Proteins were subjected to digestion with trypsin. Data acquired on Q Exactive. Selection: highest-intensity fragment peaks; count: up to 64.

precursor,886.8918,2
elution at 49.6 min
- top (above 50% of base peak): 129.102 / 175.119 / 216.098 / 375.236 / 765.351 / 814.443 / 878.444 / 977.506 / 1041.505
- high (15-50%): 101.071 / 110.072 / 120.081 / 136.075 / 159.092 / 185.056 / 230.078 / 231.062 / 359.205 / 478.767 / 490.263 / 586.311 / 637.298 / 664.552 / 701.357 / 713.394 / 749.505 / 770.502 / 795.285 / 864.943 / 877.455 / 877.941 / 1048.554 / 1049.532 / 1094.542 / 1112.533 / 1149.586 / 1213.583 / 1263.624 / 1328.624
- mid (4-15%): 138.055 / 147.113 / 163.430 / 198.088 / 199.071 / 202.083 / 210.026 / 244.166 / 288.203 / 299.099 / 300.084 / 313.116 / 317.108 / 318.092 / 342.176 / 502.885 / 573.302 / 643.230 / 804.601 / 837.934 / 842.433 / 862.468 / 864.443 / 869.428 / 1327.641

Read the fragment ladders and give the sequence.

Precursor: m/z 886.8918; charge: 2+; neutral mass: 1771.769 Da.

y ions, from the C-terminus, starting at water plus a proton (19.018):
y1 175.119: +156.101 = R
y2 288.203: +113.084 = L/I
y3 375.236: +87.033 = S
y4 490.263: +115.027 = D
y5 637.298: +147.035 = M(+15.99)
y6 765.351: +128.053 = Q
y7 878.444: +113.093 = L/I
y8 1041.505: +163.061 = Y
y9 1112.533: +71.028 = A
y10 1213.583: +101.050 = T
y11 1327.641: +114.058 = N
Intact peptide (MH+) less the final y ion: 445.14 = residues left unassigned

Beginning at a proton (1.007), read the b ions from the N-terminus:
b2 231.062: +230.055 = maybe D + D
b3 318.092: +87.030 = S

Given the precursor mass, the b ion at 318.092 and the y ion at 1327.641 break bonds that are 128.05 apart: Q

Combined: [230.055 Da]SQNTAYLQM(+15.99)DSLR. These steps give only the mass of each gap. L is written for L/I.

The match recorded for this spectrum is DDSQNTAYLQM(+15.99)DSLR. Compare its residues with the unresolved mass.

The gap of 230.055 is DD, calculated 230.054.
Total: 1771.768 Da calculated, 1771.769 Da from the precursor.

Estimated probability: 0.99
Peak assignments: immonium Q = 101.071, immonium Y = 136.075, y1 = 175.119, b2 = 231.062, y2 = 288.203, b3-H2O = 300.084, b3 = 318.092, y3 = 375.236, y4 = 490.263, y5-CH4SO = 573.302, y5 = 637.298, b6-H2O = 643.230, y6-CH4SO = 701.357, y6 = 765.351, y7-CH4SO = 814.443, y7 = 878.444, y8-CH4SO = 977.506, y8 = 1041.505, y9-H2O = 1094.542, y9 = 1112.533, y10-CH4SO = 1149.586, y10 = 1213.583, y11 = 1327.641